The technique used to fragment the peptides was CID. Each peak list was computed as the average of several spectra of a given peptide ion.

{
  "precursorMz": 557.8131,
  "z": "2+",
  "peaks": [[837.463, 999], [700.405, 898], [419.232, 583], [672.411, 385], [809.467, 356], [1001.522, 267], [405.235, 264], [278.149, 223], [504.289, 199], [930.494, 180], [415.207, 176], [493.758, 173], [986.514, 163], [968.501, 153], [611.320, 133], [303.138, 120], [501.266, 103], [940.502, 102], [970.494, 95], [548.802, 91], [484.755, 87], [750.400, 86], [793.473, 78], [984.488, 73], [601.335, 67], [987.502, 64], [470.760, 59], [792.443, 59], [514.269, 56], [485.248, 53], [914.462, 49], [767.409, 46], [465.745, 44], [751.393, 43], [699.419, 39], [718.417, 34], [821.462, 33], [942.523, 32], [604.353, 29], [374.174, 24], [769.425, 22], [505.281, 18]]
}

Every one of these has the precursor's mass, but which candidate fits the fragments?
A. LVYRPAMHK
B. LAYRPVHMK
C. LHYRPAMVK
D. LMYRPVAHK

B, i.e. LAYRPVHMK. Series b and y, matched ions: 6 for A, 16 for B, 4 for C and 4 for D.

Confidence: secure, 99%
Assigned peaks:
* 278.149 = y2
* 415.207 = y3
* 514.269 = y4
* 611.320 = y5
* 767.409 = y6
* 930.494 = y7
* 465.745 = y7++
* 1001.522 = y8
* 501.266 = y8++
* 504.289 = b4
* 601.335 = b5
* 700.405 = b6
* 837.463 = b7
* 419.232 = b7++
* 968.501 = b8
* 484.755 = b8++
* 750.400 = y6-NH3
* 984.488 = y8-NH3
* 672.411 = a6
* 809.467 = a7
* 940.502 = a8
* 548.802 = precursor-H2O++
* 485.248 = b8++ isotope
* 751.393 = y6-NH3 isotope